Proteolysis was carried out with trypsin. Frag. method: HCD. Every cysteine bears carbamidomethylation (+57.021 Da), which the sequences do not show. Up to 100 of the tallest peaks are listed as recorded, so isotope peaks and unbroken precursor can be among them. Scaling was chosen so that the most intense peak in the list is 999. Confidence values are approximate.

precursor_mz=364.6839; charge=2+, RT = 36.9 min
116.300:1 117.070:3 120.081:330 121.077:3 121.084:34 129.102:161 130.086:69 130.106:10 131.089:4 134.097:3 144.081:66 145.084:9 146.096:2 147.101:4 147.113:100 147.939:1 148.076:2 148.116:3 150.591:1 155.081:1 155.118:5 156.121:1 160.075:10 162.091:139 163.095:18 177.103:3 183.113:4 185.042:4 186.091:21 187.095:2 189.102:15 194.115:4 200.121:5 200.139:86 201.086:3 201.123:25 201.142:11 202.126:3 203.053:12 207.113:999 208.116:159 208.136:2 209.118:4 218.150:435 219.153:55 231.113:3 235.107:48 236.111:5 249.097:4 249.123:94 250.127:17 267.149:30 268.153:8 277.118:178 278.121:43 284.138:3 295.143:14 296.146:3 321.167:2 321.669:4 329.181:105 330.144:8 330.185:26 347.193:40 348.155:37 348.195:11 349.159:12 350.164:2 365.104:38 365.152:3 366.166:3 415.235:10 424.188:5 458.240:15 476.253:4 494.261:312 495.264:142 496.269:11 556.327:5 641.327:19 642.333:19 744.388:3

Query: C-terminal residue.
Lysine, symbol K.

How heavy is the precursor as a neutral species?
Mass (neutral) 727.353 Da, computed as (m/z − 1.00728) × 2.

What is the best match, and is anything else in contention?
SFFEAK
Posterior probability: 99%

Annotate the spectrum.
120.081 -> Imm-F | 121.084 -> Imm-F isotope | 129.102 -> y1-H2O | 130.086 -> y1-NH3 | 130.106 -> y1-H2O isotope | 131.089 -> y1-NH3 isotope | 147.113 -> y1 | 148.116 -> y1 isotope | 200.139 -> y2-H2O | 201.086 -> internal EA | 201.123 -> y2-NH3 | 201.142 -> y2-H2O isotope | 202.126 -> y2-NH3 isotope | 207.113 -> a2 | 208.116 -> a2 isotope | 209.118 -> a2 2nd isotope | 218.150 -> y2 | 219.153 -> y2 isotope | 235.107 -> b2 | 236.111 -> b2 isotope | 249.123 -> internal FE-CO | 250.127 -> internal FE-CO isotope | 267.149 -> internal FF-CO | 268.153 -> internal FF-CO isotope | 277.118 -> internal FE | 278.121 -> internal FE isotope | 295.143 -> internal FF | 296.146 -> internal FF isotope | 321.167 -> y5²⁺ | 329.181 -> y3-H2O | 330.144 -> internal FEA-H2O | 330.185 -> y3-H2O isotope | 347.193 -> y3 | 348.155 -> internal FEA | 348.195 -> y3 isotope | 349.159 -> internal FEA isotope | 350.164 -> internal FEA 2nd isotope | 424.188 -> internal FFE | 476.253 -> y4-H2O | 494.261 -> y4 | 495.264 -> y4 isotope | 496.269 -> y4 2nd isotope | 641.327 -> y5

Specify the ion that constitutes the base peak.
m/z 207.113 is a2: the first 2 residues (SF), charge 1+, minus CO.

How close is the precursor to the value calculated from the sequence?
The error is -1.2 ppm, given a calculated m/z of 364.6843.

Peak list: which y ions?
y1, y2, y3, y4 and y5.